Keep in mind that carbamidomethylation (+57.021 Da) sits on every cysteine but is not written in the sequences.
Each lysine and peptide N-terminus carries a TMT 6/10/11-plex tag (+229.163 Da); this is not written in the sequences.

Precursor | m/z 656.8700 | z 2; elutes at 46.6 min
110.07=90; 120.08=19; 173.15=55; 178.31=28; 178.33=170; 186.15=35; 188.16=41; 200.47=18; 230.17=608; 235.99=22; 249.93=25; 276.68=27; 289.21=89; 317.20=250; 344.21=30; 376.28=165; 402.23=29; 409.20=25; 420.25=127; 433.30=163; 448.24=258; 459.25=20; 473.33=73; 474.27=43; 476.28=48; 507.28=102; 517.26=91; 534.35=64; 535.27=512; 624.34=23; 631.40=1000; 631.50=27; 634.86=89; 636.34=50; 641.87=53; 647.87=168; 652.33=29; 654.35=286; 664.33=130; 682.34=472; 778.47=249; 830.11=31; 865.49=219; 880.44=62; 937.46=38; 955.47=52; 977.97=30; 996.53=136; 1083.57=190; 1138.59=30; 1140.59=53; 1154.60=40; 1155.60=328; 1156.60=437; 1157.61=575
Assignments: 376.28 y1 +K | 433.30 y2 +G | 534.35 y3 +T | 631.40 y4 +P | 778.47 y5 +F | 865.49 y6 +S | 996.53 y7 +M | 317.20 b1 +S | 448.24 b2 +M | 535.27 b3 +S | 682.34 b4 +F | 880.44 b6 +PT | 937.46 b7 +G | 517.26 b3-H2O | 664.33 b4-H2O | 289.21 a1 | 420.25 a2 | 507.28 a3 | 654.35 a4 | 647.87 parent-H2O²⁺ | 120.08 immonium F | 230.17 tag ion
First choice: SMSFPTGK
Confidence in the match: 0.99
Other candidates: none
PTMs: only the fixed ones | Molecular formula: C53[13C]8H99N11[15N]2O16S | Monoisotopic mass: 1311.7263 Da | Intensity explained: 65% | Backbone bonds with an ion: 7 of 7 | Protein match: Exosome complex component 10 (EXOSC10, Q01780)

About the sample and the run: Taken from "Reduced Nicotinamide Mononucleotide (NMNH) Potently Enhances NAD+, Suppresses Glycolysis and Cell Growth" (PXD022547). The material is from Homo sapiens. Conditions of this sample: material: cultured cells. The enzyme used for digestion was trypsin. The measurements used Orbitrap Fusion Lumos as the mass spectrometer and HCD for fragmentation.